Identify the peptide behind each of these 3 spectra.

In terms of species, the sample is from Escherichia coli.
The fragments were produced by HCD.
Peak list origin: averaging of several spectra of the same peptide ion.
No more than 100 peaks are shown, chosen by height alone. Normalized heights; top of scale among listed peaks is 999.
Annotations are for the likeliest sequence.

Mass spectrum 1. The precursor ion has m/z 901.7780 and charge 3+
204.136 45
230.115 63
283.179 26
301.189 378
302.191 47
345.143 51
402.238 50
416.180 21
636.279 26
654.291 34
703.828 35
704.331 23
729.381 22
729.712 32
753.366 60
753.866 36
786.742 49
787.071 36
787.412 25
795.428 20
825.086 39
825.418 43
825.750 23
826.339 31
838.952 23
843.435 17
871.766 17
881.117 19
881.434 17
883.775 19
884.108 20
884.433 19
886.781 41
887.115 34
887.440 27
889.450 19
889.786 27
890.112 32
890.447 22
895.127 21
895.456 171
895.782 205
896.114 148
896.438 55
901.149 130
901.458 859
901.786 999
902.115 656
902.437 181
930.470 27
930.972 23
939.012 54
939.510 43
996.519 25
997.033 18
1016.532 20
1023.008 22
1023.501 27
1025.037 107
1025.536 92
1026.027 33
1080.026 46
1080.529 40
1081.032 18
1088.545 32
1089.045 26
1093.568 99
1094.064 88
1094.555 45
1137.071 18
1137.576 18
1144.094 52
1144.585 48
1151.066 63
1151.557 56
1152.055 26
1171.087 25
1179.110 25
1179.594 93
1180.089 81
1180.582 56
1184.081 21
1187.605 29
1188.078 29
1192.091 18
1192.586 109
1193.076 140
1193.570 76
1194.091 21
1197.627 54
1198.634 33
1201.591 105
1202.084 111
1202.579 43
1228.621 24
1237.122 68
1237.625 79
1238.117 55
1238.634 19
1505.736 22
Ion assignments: 204.136 = y2 | 301.189 = y3 | 402.238 = y4 | 997.033 = y19 2+ | 787.071 = y23 3+ | 825.418 = y24 3+ | 230.115 = b2 | 345.143 = b3 | 416.180 = b4 | 654.291 = b6 | 881.434 = b17 2+ | 283.179 = y3-H2O | 1228.621 = y24-H2O 2+ | 636.279 = b6-H2O | 901.786 = parent 3+ | 302.191 = y3 M+1 | 787.412 = y23 3+ M+1 | 825.750 = y24 3+ M+1 | 902.115 = parent 3+ M+1 | 902.437 = parent 3+ M+2
Peptide: TQDATHGNSLSHRVPG[+15.9949]SIGQNQTPGK
Reliability: 0.90
Mods: oxidation on G16
Calculated mass: 2702.3121 Da
Protein match: Large ribosomal subunit protein uL3 (rplC, P60438)
Order taken from the database: T1-Q2, T5-H6, N8-S17, I18-Q22, G25-K26

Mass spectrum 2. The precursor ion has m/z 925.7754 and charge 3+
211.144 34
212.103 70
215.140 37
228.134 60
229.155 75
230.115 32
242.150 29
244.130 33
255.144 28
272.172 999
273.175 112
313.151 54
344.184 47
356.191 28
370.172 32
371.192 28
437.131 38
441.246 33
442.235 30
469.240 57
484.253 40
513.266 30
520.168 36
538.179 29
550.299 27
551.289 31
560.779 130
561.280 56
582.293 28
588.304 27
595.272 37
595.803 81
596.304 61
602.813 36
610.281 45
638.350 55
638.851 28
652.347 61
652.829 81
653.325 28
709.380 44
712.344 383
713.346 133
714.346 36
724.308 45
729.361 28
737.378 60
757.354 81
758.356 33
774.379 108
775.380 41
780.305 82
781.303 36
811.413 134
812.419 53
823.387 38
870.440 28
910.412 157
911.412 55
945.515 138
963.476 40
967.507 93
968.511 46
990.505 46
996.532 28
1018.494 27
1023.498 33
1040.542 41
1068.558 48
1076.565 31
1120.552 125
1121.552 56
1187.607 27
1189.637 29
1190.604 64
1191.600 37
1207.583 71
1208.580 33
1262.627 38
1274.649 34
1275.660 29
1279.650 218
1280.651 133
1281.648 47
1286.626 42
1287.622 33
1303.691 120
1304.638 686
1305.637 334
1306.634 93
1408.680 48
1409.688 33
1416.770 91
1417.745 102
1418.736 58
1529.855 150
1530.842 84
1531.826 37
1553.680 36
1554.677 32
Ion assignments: 272.172 = y2 | 484.253 = y4 | 712.344 = y6 | 811.413 = y7 | 967.507 = y9 | 1068.558 = y10 | 1279.650 = y12 | 1408.680 = y13 | 242.150 = b3 | 371.192 = b4 | 442.235 = b5 | 513.266 = b6 | 774.379 = b8 | 1018.494 = b10 | 255.144 = y2-NH3 | 370.172 = y3-NH3 | 1262.627 = y12-NH3 | 610.281 = b7-NH3 | 757.354 = b8-NH3 | 990.505 = a10 | 313.151 = internal-PNT | 344.184 = internal-TIE | 469.240 = internal-PNTGV | 273.175 = y2 M+1 | 713.346 = y6 M+1 | 714.346 = y6 M+2 | 758.356 = b8-NH3 M+1 | 775.380 = b8 M+1 | 812.419 = y7 M+1 | 968.511 = y9 M+1 | 1280.651 = y12 M+1 | 1281.648 = y12 M+2 | 1409.688 = y13 M+1
Peptide: AGIEAANFPFC[+31.9898]TIEPNTGVVPMPDPR
Reliability: 0.99
Mods: dioxidation on C11
Calculated mass: 2774.3044 Da
Protein match: Ribosome-binding ATPase YchF (ychF, P0ABU2)
Order taken from the database: A1-I3, N7-F8, P9-F10, C11-I13, P15-N16, G18-V19, P21-M22, P23-D24, P25-R26

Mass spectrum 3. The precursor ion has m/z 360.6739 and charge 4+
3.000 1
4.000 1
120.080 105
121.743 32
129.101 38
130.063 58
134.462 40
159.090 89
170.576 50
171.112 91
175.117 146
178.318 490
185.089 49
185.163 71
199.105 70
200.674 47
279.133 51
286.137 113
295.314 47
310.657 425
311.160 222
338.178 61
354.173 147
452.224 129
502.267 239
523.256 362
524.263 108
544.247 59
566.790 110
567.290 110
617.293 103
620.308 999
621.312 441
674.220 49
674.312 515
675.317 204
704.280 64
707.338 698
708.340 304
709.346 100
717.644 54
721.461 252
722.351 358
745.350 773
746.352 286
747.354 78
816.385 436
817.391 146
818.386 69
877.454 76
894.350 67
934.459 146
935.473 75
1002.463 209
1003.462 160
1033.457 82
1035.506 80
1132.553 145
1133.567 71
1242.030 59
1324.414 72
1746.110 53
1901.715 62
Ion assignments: 175.117 = y1 | 338.178 = y2 | 452.224 = y3 | 523.256 = y4 | 620.308 = y5 | 310.657 = y5 2+ | 707.338 = y6 | 354.173 = y6 2+ | 934.459 = y9 | 1035.506 = y10 | 1132.553 = y11 | 171.112 = internal-GI | 185.089 = internal-SP | 199.105 = internal-PT | 120.080 = immonium F | 311.160 = y5 2+ M+1 | 524.263 = y4 M+1 | 621.312 = y5 M+1 | 708.340 = y6 M+1 | 709.346 = y6 M+2 | 935.473 = y9 M+1 | 1133.567 = y11 M+1
Peptide: FC[+57.0215]PTGGISPANYR
Reliability: 0.99
Mods: carbamidomethylation on C2
Calculated mass: 1438.6663 Da
Protein match: KHG/KDPG aldolase (eda, P0A955)
Order taken from the database: F1-C2, G5-I7